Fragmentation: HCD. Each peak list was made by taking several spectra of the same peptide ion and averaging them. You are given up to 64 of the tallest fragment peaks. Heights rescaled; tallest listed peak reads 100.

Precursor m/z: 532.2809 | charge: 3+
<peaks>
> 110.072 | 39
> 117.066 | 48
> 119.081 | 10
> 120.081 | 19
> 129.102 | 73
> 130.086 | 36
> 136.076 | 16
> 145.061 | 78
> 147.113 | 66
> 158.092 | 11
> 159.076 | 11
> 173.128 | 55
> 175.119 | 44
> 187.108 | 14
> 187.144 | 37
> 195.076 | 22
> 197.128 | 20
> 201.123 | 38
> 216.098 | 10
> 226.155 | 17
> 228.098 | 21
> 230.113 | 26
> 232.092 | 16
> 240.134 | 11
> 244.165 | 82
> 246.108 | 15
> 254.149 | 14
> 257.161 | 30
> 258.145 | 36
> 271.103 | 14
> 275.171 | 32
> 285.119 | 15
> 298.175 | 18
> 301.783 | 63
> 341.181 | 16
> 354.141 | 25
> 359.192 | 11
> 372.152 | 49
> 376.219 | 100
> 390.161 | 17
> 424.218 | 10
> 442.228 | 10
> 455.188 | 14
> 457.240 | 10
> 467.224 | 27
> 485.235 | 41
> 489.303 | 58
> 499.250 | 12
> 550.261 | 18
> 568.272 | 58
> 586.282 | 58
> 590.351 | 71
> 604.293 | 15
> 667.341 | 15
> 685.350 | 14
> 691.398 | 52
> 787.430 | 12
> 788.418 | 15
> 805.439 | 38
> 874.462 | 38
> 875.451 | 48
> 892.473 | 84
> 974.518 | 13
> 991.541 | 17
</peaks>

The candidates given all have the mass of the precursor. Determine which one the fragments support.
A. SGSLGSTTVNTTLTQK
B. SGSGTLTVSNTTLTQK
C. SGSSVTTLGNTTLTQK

B. Matched b and y ion counts: 9 for A, 13 for B and 9 for C.

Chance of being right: 0.99
Fragment ions: y3 at 376.219, y8 at 892.473, b2 at 145.061, y1-H2O at 129.102, y5 at 590.351, y1 at 147.113, b7-H2O at 586.282, y4 at 489.303, int(TV-CO) at 173.128, y6 at 691.398, b5-H2O at 372.152, a2 at 117.066, y8-NH3 at 875.451, b6-H2O at 485.235, y7 at 805.439, y8-H2O at 874.462, int(TV) at 201.123, y2-NH3 at 258.145, y1-NH3 at 130.086, y2 at 275.171, y2-H2O at 257.161, int(TQ) at 230.113, int(SGT-H2O) at 228.098, b5 at 390.161, y9 at 991.541, b3 at 232.092, y7-NH3 at 788.418, int(SGT) at 246.108, b7 at 604.293, b4-H2O at 271.103, b8-H2O at 685.350, int(VS) at 187.108, y9-NH3 at 974.518, y7-H2O at 787.430, int(GT) at 159.076, y3-NH3 at 359.192, int(NT) at 216.098